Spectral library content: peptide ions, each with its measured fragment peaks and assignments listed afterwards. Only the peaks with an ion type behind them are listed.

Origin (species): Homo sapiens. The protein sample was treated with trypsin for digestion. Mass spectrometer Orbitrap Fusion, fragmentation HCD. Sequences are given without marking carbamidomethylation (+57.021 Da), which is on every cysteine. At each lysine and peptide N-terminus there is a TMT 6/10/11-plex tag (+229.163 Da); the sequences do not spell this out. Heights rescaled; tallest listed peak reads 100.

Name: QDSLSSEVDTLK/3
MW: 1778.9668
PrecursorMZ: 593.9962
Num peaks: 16
102.0549 14 imm. E
217.0817 15 SE internal
230.1701 30 tag ion
376.2754 100 y1
489.3596 42 y2
560.2879 23 b3
590.4077 29 y3
673.3726 28 b4
687.4252 16 y4-H2O
705.4348 55 y4
742.3935 10 b5-H2O
760.4050 23 b5
804.5051 12 y5
829.4246 21 b6-H2O
847.4370 16 b6
976.4787 49 b7
Estimated confidence: 0.99

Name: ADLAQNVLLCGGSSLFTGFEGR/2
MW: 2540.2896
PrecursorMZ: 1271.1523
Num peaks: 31
175.1183 15 y1
230.1707 44 tag ion
232.1399 23 y2
301.2079 21 b1
416.2345 100 b2
501.3220 15 a3
529.3183 42 b3
565.2728 14 y5
600.3565 60 b4
666.3191 15 y6
700.4202 15 a5
728.4125 35 b5
813.3849 17 y7
814.4623 11 a6
842.4548 77 b6
913.5258 16 a7
926.4742 11 y8
941.5245 64 b7
1037.5735 12 b8-NH3
1054.6096 66 b8
1100.5308 14 y10
1167.6931 34 b9
1214.5703 46 y12
1262.1470 27 parent-H2O^2
1262.6433 64 parent-NH3^2
1374.6138 61 y13
1487.6958 71 y14
1600.7679 68 y15
1699.8439 26 y16
1813.8813 22 y17
1941.9417 29 y18
Estimated confidence: 0.99

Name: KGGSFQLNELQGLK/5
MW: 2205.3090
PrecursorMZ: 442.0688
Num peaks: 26
101.0710 13 imm. Q
102.0550 6 imm. E
120.0808 27 imm. F
216.0979 5 NE-CO internal
226.0824 6 NE-H2O internal
228.1343 6 LN internal
230.1703 12 tag ion
244.0928 12 NE internal
351.2391 8 b3^2
357.1768 9 LNE internal
376.2756 100 y1
385.7501 6 b4-H2O^2
394.7549 44 b4^2
468.2896 35 b5^2
489.3601 12 y2
532.3189 70 b6^2
546.3816 50 y3
580.3482 5 b7-NH3^2
588.8615 22 b7^2
637.3708 7 b8-NH3^2
645.8826 27 b8^2
657.4115 11 y4-NH3
674.4406 13 y4
701.8911 9 b9-NH3^2
710.4045 27 b9^2
787.5254 4 y5
Estimated confidence: 0.99

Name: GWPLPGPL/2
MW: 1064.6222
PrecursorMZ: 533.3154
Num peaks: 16
155.0815 17 PG internal
229.1545 100 y2
230.1702 9 tag ion
252.1341 5 PGP internal
286.1754 27 y3
287.1931 9 b1
365.2184 3 y4-H2O
383.2285 52 y4
445.2760 14 a2
473.2707 61 b2
542.3295 3 a3
570.3238 25 b3
655.4130 40 a4
683.4079 96 b4
809.4891 6 a6
837.4820 26 b6
Estimated confidence: 0.90